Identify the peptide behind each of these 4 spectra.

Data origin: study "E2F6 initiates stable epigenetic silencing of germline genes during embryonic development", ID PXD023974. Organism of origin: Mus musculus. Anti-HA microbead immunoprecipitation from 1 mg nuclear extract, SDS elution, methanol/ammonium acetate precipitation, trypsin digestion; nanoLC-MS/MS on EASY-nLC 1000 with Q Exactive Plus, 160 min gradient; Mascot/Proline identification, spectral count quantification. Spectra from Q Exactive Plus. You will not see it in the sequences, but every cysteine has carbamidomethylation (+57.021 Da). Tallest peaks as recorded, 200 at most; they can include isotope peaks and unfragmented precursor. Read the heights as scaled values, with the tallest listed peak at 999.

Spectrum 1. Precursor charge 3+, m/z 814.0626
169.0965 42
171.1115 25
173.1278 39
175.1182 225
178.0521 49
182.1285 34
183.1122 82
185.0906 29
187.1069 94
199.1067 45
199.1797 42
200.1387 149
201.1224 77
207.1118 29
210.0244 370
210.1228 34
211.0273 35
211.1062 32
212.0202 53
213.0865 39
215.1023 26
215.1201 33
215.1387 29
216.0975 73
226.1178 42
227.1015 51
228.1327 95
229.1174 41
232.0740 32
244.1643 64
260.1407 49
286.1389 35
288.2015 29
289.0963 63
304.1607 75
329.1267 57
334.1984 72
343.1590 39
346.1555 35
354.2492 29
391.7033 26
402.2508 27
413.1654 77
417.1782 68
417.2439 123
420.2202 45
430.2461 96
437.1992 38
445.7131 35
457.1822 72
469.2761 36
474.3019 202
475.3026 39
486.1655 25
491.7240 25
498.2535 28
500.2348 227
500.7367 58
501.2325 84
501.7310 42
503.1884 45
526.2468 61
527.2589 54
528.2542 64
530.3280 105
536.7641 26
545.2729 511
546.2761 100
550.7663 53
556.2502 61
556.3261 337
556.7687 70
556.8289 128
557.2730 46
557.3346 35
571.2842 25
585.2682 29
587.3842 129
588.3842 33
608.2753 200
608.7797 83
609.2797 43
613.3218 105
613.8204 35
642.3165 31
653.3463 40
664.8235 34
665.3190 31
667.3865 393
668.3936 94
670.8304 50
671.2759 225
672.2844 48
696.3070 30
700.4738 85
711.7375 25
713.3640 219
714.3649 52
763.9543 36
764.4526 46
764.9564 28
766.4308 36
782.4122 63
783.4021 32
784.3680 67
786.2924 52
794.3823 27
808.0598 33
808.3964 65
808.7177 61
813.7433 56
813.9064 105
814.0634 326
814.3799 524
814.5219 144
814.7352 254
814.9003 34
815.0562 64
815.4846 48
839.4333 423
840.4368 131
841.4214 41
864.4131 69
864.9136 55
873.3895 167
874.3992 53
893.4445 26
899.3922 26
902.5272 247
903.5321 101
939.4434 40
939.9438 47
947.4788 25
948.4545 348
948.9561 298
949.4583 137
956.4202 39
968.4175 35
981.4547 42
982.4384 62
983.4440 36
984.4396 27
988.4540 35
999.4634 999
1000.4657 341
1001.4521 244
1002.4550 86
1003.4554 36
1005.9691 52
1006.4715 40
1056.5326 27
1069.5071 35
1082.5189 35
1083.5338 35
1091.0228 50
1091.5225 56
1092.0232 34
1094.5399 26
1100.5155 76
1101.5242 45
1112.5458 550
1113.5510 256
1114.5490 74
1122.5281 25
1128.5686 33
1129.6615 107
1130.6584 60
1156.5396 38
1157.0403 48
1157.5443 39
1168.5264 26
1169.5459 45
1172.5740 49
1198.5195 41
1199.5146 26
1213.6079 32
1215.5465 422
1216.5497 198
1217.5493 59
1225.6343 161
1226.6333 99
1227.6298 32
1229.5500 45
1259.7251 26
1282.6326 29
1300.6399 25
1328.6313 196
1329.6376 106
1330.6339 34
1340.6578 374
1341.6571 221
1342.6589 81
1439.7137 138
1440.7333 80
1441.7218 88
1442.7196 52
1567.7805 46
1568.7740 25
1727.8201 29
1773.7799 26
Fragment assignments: 175.1182 (y1) | 304.1607 (y2) | 417.2439 (y3) | 530.3280 (y4) | 667.3865 (y5) | 334.1984 (y5++) | 782.4122 (y6) | 839.4333 (y7) | 420.2202 (y7++) | 999.4634 (y8) | 500.2348 (y8++) | 1112.5458 (y9) | 1225.6343 (y10) | 613.3218 (y10++) | 1340.6578 (y11) | 670.8304 (y11++) | 1439.7137 (y12) | 1567.7805 (y13) | 1727.8201 (y14) | 864.4131 (y14++) | 948.4545 (y16++) | 1005.9691 (y17++) | 1091.0228 (y19++) | 1156.5396 (y20++) | 260.1407 (b2) | 430.2461 (b4) | 545.2729 (b5) | 713.3640 (b7) | 873.3895 (b8) | 437.1992 (b8++) | 1001.4521 (b9) | 1100.5155 (b10) | 550.7663 (b10++) | 1215.5465 (b11) | 608.2753 (b11++) | 1328.6313 (b12) | 664.8235 (b12++) | 1441.7218 (b13) | 1773.7799 (b16) | 981.4547 (y8-H2O) | 982.4384 (y8-NH3) | 491.7240 (y8-NH3++) | 1094.5399 (y9-H2O) | 939.4434 (y16-H2O++) | 207.1118 (b4-NH3++) | 527.2589 (b5-H2O) | 1082.5189 (b10-H2O) | 1198.5195 (b11-NH3) | 402.2508 (a4) | 1300.6399 (a12) | 808.0598 (p-H2O+++) | 814.0634 (p+++) | 169.0965 (PA internal) | 171.1115 (GL internal) | 185.0906 (DP-CO internal) | 187.1069 (VD-CO internal) | 200.1387 (QV-CO internal) | 201.1224 (LD-CO internal) | 213.0865 (DP internal) | 215.1023 (VD internal) | 228.1327 (QV internal) | 229.1174 (LD internal) | 232.0740 (AC internal) | 286.1389 (GLD internal) | 289.0963 (CQ internal) | 329.1267 (PAC internal) | 343.1590 (QVD internal) | 417.1782 (MGLD internal) | 457.1822 (PACQ internal) | 503.1884 (CQVD internal) | 556.2502 (PACQV internal) | 671.2759 (PACQVD internal) | 500.7367 (y8++ isotope) | 546.2761 (b5 isotope) | 608.7797 (b11++ isotope) | 609.2797 (b11++ 2nd isotope) | 613.8204 (y10++ isotope) | 665.3190 (b12++ isotope) | 668.3936 (y5 isotope) | 672.2844 (PACQVD internal isotope) | 714.3649 (b7 isotope) | 783.4021 (y6 isotope) | 808.3964 (p-H2O+++ isotope) | 808.7177 (p-H2O+++ 2nd isotope) | 840.4368 (y7 isotope) | 864.9136 (y14++ isotope) | 874.3992 (b8 isotope) | 939.9438 (y16-H2O++ isotope) | 948.9561 (y16++ isotope) | 949.4583 (y16++ 2nd isotope) | 983.4440 (y8-NH3 isotope) | 984.4396 (y8-NH3 2nd isotope) | 1000.4657 (y8 isotope) | 1002.4550 (b9 isotope) | 1003.4554 (b9 2nd isotope) | 1006.4715 (y17++ isotope) | 1083.5338 (b10-H2O isotope) | 1091.5225 (y19++ isotope) | 1092.0232 (y19++ 2nd isotope) | 1101.5242 (b10 isotope) | 1113.5510 (y9 isotope) | 1114.5490 (y9 2nd isotope) | 1157.0403 (y20++ isotope) | 1157.5443 (y20++ 2nd isotope) | 1199.5146 (b11-NH3 isotope) | 1216.5497 (b11 isotope) | 1217.5493 (b11 2nd isotope) | 1226.6333 (y10 isotope) | 1227.6298 (y10 2nd isotope) | 1329.6376 (b12 isotope) | 1330.6339 (b12 2nd isotope) | 1341.6571 (y11 isotope) | 1342.6589 (y11 2nd isotope) | 1440.7333 (y12 isotope) | 1442.7196 (b13 isotope) | 1568.7740 (y13 isotope)
Top candidate: KMGLDPACQVDIICGDHLLER
How sure: secure, 99%
Not ruled out: n/a
Theoretical neutral mass: 2439.1709 Da | Bond coverage: 18 of 20 | Source protein: Polycomb group RING finger protein 6 (Pcgf6, Q99NA9) | Organism: Mus musculus

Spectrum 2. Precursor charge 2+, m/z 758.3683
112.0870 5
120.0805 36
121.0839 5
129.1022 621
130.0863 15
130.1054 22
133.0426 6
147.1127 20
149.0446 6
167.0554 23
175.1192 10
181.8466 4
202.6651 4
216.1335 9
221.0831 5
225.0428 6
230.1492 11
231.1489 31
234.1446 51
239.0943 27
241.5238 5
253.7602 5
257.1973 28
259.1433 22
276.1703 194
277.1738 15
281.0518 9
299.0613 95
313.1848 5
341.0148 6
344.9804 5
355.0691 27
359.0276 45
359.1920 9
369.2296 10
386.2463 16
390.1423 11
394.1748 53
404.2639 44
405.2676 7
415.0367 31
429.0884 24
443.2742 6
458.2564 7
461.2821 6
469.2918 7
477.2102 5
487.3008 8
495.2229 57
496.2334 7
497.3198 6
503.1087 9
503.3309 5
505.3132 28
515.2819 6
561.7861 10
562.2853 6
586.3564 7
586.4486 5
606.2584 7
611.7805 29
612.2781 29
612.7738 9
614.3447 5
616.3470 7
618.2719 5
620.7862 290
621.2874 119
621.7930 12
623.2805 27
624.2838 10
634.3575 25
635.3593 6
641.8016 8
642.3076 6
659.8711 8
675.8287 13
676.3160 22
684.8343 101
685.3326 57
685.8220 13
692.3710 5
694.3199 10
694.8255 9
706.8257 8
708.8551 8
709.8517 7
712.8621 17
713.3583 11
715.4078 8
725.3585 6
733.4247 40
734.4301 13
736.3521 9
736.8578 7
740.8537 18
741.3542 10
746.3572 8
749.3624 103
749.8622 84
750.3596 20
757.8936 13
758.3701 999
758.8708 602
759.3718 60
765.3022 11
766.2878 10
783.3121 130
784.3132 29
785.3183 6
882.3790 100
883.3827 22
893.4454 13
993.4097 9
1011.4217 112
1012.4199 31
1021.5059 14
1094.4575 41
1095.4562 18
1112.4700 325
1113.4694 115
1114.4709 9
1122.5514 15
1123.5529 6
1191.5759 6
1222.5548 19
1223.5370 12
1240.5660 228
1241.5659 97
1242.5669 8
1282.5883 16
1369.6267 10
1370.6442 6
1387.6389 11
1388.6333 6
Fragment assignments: 147.1127 (y1) | 234.1446 (y2) | 394.1748 (y3) | 495.2229 (y4) | 623.2805 (y5) | 783.3121 (y6) | 882.3790 (y7) | 1011.4217 (y8) | 1112.4700 (y9) | 1240.5660 (y10) | 620.7862 (y10++) | 684.8343 (y11++) | 276.1703 (b2) | 404.2639 (b3) | 505.3132 (b4) | 634.3575 (b5) | 733.4247 (b6) | 1021.5059 (b8) | 1122.5514 (b9) | 561.7861 (b9++) | 1282.5883 (b10) | 641.8016 (b10++) | 1369.6267 (b11) | 129.1022 (y1-H2O) | 130.0863 (y1-NH3) | 216.1335 (y2-H2O) | 477.2102 (y4-H2O) | 606.2584 (y5-NH3) | 765.3022 (y6-H2O) | 766.2878 (y6-NH3) | 993.4097 (y8-H2O) | 1094.4575 (y9-H2O) | 1222.5548 (y10-H2O) | 1223.5370 (y10-NH3) | 611.7805 (y10-H2O++) | 675.8287 (y11-H2O++) | 259.1433 (b2-NH3) | 487.3008 (b4-H2O) | 616.3470 (b5-H2O) | 715.4078 (b6-H2O) | 676.3160 (b11-H2O++) | 749.3624 (p-H2O++) | 758.3701 (p++) | 230.1492 (KT internal) | 257.1973 (KK internal) | 359.1920 (KTE internal) | 390.1423 (CQT internal) | 458.2564 (KTEV internal) | 120.0805 (F immonium) | 133.0426 (C(cam) immonium) | 121.0839 (F immonium isotope) | 130.1054 (y1-H2O isotope) | 277.1738 (b2 isotope) | 405.2676 (b3 isotope) | 496.2334 (y4 isotope) | 562.2853 (b9++ isotope) | 612.2781 (y10-H2O++ isotope) | 612.7738 (y10-H2O++ 2nd isotope) | 621.2874 (y10++ isotope) | 621.7930 (y10++ 2nd isotope) | 624.2838 (y5 isotope) | 635.3593 (b5 isotope) | 642.3076 (b10++ isotope) | 685.3326 (y11++ isotope) | 734.4301 (b6 isotope) | 749.8622 (p-H2O++ isotope) | 750.3596 (p-H2O++ 2nd isotope) | 758.8708 (p++ isotope) | 759.3718 (p++ 2nd isotope) | 784.3132 (y6 isotope) | 785.3183 (y6 2nd isotope) | 883.3827 (y7 isotope) | 1012.4199 (y8 isotope) | 1095.4562 (y9-H2O isotope) | 1113.4694 (y9 isotope) | 1114.4709 (y9 2nd isotope) | 1123.5529 (b9 isotope) | 1241.5659 (y10 isotope) | 1242.5669 (y10 2nd isotope) | 1370.6442 (b11 isotope)
Top candidate: FKKTEVCQTCSK
How sure: secure, 99%
Not ruled out: n/a
Theoretical neutral mass: 1514.7221 Da | Bond coverage: 11 of 11 | Source protein: Pre-mRNA-splicing factor RBM22 (Rbm22, Q8BHS3) | Organism: Mus musculus

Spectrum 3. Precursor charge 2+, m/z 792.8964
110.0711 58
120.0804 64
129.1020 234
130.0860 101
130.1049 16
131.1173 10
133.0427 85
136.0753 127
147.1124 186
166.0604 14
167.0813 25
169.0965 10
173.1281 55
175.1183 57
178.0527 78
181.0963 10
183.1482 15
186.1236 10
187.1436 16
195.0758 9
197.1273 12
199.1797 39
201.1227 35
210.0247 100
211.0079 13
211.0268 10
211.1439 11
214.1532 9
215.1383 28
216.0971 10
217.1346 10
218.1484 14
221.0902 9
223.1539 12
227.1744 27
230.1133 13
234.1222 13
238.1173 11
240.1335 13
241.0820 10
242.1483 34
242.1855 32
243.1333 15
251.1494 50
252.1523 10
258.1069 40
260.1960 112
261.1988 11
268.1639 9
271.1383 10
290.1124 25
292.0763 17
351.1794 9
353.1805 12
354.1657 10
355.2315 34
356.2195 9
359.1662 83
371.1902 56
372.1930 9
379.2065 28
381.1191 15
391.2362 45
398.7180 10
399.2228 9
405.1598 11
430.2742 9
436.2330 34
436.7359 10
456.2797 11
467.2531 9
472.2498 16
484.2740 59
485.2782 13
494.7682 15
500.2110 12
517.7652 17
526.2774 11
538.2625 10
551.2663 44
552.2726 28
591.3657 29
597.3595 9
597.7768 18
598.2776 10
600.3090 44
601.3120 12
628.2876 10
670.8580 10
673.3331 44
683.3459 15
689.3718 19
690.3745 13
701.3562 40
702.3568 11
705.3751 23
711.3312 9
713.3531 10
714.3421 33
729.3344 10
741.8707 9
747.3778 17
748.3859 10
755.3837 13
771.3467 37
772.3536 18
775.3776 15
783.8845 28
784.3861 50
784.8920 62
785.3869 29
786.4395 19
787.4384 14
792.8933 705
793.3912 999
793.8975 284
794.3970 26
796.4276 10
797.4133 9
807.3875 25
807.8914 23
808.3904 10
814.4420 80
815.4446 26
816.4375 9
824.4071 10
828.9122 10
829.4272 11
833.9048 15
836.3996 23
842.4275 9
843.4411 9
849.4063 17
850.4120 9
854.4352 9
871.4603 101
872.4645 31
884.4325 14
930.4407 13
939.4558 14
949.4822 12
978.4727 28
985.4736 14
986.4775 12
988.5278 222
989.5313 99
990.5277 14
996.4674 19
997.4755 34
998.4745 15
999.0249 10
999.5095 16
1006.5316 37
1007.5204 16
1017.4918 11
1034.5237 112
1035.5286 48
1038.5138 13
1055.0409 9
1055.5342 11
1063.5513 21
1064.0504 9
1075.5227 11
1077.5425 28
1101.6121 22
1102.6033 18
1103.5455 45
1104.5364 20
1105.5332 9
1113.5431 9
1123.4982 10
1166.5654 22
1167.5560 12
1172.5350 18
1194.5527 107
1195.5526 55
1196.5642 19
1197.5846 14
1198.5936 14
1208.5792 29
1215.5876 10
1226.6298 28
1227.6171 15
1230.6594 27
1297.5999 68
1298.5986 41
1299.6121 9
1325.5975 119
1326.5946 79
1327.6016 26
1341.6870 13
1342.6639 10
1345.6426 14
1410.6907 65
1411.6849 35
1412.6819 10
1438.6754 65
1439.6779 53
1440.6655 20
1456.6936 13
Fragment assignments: 147.1124 (y1) | 260.1960 (y2) | 391.2362 (y3) | 551.2663 (y4) | 771.3467 (y6) | 884.4325 (y7) | 985.4736 (y8) | 1113.5431 (y9) | 1226.6298 (y10) | 359.1662 (b3) | 472.2498 (b4) | 600.3090 (b5) | 701.3562 (b6) | 351.1794 (b6++) | 814.4420 (b7) | 871.4603 (b8) | 436.2330 (b8++) | 1034.5237 (b9) | 517.7652 (b9++) | 1194.5527 (b10) | 597.7768 (b10++) | 1325.5975 (b11) | 1438.6754 (b12) | 129.1020 (y1-H2O) | 130.0860 (y1-NH3) | 242.1855 (y2-H2O) | 683.3459 (b6-H2O) | 796.4276 (b7-H2O) | 797.4133 (b7-NH3) | 398.7180 (b7-H2O++) | 854.4352 (b8-NH3) | 1017.4918 (b9-NH3) | 711.3312 (b12-NH3++) | 786.4395 (a7) | 1006.5316 (a9) | 1166.5654 (a10) | 1297.5999 (a11) | 1410.6907 (a12) | 783.8845 (p-H2O++) | 784.3861 (p-NH3++) | 792.8933 (p++) | 187.1436 (TL-CO internal) | 197.1273 (TL-H2O internal) | 214.1532 (LQ-CO internal) | 215.1383 (TL internal) | 221.0902 (GY internal) | 230.1133 (QT internal) | 242.1483 (LQ internal) | 292.0763 (CM internal) | 381.1191 (GYC internal) | 405.1598 (CML internal) | 456.2797 (LQTL internal) | 133.0427 (C(cam) immonium) | 136.0753 (Y immonium) | 130.1049 (y1-H2O isotope) | 261.1988 (y2 isotope) | 399.2228 (b7-H2O++ isotope) | 436.7359 (b8++ isotope) | 552.2726 (y4 isotope) | 598.2776 (b10++ isotope) | 601.3120 (b5 isotope) | 702.3568 (b6 isotope) | 772.3536 (y6 isotope) | 784.8920 (p-NH3++ isotope) | 785.3869 (p-NH3++ 2nd isotope) | 787.4384 (a7 isotope) | 793.3912 (p++ isotope) | 793.8975 (p++ 2nd isotope) | 794.3970 (p++ 3rd isotope) | 815.4446 (b7 isotope) | 816.4375 (b7 2nd isotope) | 872.4645 (b8 isotope) | 986.4775 (y8 isotope) | 1007.5204 (a9 isotope) | 1035.5286 (b9 isotope) | 1167.5560 (a10 isotope) | 1195.5526 (b10 isotope) | 1196.5642 (b10 2nd isotope) | 1197.5846 (b10 3rd isotope) | 1227.6171 (y10 isotope) | 1298.5986 (a11 isotope) | 1299.6121 (a11 2nd isotope) | 1326.5946 (b11 isotope) | 1327.6016 (b11 2nd isotope) | 1411.6849 (a12 isotope) | 1412.6819 (a12 2nd isotope) | 1439.6779 (b12 isotope) | 1440.6655 (b12 2nd isotope)
Top candidate: RSDLQTLGYCMLK
How sure: secure, 99%
Not ruled out: n/a
Theoretical neutral mass: 1583.7800 Da | Bond coverage: 10 of 12 | Source protein: Serine/threonine-protein kinase VRK3 (Vrk3, Q8K3G5) | Organism: Mus musculus

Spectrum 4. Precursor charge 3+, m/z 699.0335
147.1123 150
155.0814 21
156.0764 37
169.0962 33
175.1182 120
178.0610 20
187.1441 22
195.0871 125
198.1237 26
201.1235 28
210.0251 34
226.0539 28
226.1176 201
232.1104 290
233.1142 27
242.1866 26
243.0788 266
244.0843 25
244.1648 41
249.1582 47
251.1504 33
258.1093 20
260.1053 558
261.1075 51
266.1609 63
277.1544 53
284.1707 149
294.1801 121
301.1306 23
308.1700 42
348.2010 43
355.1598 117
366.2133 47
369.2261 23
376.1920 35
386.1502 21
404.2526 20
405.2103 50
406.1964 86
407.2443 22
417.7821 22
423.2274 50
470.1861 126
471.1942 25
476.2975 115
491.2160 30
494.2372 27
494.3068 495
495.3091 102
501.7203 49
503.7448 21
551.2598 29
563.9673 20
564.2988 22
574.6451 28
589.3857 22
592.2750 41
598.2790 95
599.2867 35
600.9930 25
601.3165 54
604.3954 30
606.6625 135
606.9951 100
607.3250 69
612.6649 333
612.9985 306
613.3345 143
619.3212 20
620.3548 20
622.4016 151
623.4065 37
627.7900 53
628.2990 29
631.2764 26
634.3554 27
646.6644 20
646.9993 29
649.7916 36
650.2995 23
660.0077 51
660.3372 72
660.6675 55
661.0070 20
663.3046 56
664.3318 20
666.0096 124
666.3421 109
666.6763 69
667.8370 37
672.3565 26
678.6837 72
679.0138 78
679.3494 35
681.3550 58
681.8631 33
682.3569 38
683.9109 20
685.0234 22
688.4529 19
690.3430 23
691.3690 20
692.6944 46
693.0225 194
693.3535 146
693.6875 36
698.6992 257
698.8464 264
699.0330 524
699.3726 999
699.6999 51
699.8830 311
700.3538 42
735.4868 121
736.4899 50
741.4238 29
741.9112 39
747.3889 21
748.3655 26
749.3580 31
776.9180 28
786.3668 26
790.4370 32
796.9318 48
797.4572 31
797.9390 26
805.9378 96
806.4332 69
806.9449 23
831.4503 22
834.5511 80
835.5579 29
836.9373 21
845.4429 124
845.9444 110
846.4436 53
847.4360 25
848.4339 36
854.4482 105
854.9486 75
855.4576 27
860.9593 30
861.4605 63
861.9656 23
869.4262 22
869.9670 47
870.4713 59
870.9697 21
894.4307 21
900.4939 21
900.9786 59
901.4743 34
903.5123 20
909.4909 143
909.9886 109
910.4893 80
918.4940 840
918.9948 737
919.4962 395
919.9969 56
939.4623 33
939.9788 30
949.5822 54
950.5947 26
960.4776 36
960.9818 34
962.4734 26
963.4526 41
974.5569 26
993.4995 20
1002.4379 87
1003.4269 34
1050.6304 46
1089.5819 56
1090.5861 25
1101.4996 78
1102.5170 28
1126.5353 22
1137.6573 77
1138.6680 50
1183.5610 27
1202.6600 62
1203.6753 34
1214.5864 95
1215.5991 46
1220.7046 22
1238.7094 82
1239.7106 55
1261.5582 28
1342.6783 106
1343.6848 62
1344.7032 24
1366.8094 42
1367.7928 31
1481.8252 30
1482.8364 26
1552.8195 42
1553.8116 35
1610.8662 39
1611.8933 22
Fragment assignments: 147.1123 (y1) | 284.1707 (y2) | 494.3068 (y4) | 622.4016 (y5) | 735.4868 (y6) | 834.5511 (y7) | 417.7821 (y7++) | 949.5822 (y8) | 1050.6304 (y9) | 1137.6573 (y10) | 1238.7094 (y11) | 1366.8094 (y12) | 683.9109 (y12++) | 1481.8252 (y13) | 741.4238 (y13++) | 1610.8662 (y14) | 805.9378 (y14++) | 869.9670 (y15++) | 918.4940 (y16++) | 612.6649 (y16+++) | 666.0096 (y17+++) | 260.1053 (b2) | 631.2764 (b11++) | 266.1609 (y2-H2O) | 476.2975 (y4-H2O) | 1220.7046 (y11-H2O) | 796.9318 (y14-H2O++) | 860.9593 (y15-H2O++) | 861.4605 (y15-NH3++) | 909.4909 (y16-H2O++) | 232.1104 (a2) | 693.0225 (p-H2O+++) | 699.0330 (p+++) | 198.1237 (PQ-CO internal) | 226.1176 (PQ internal) | 242.1866 (LK internal) | 251.1504 (LH internal) | 258.1093 (QE internal) | 348.2010 (PLH internal) | 355.1598 (PQE internal) | 386.1502 (CPQ internal) | 470.1861 (PQED internal) | 598.2790 (PQEDK internal) | 233.1142 (a2 isotope) | 261.1075 (b2 isotope) | 471.1942 (PQED internal isotope) | 495.3091 (y4 isotope) | 599.2867 (PQEDK internal isotope) | 612.9985 (y16+++ isotope) | 613.3345 (y16+++ 2nd isotope) | 623.4065 (y5 isotope) | 666.3421 (y17+++ isotope) | 666.6763 (y17+++ 2nd isotope) | 693.3535 (p-H2O+++ isotope) | 693.6875 (p-H2O+++ 2nd isotope) | 699.3726 (p+++ isotope) | 699.6999 (p+++ 2nd isotope) | 736.4899 (y6 isotope) | 806.4332 (y14++ isotope) | 806.9449 (y14++ 2nd isotope) | 835.5579 (y7 isotope) | 861.9656 (y15-NH3++ isotope) | 870.4713 (y15++ isotope) | 870.9697 (y15++ 2nd isotope) | 909.9886 (y16-H2O++ isotope) | 910.4893 (y16-H2O++ 2nd isotope) | 918.9948 (y16++ isotope) | 919.4962 (y16++ 2nd isotope) | 919.9969 (y16++ 3rd isotope) | 950.5947 (y8 isotope) | 1138.6680 (y10 isotope) | 1239.7106 (y11 isotope) | 1367.7928 (y12 isotope) | 1482.8364 (y13 isotope) | 1611.8933 (y14 isotope)
Top candidate: VCPQEDKTSTDVLKPLHK
How sure: secure, 99%
Not ruled out: n/a
Theoretical neutral mass: 2094.0779 Da | Bond coverage: 16 of 17 | Source protein: NEDD4-binding protein 2-like 2 (N4bp2l2, Q8JZS6) | Organism: Mus musculus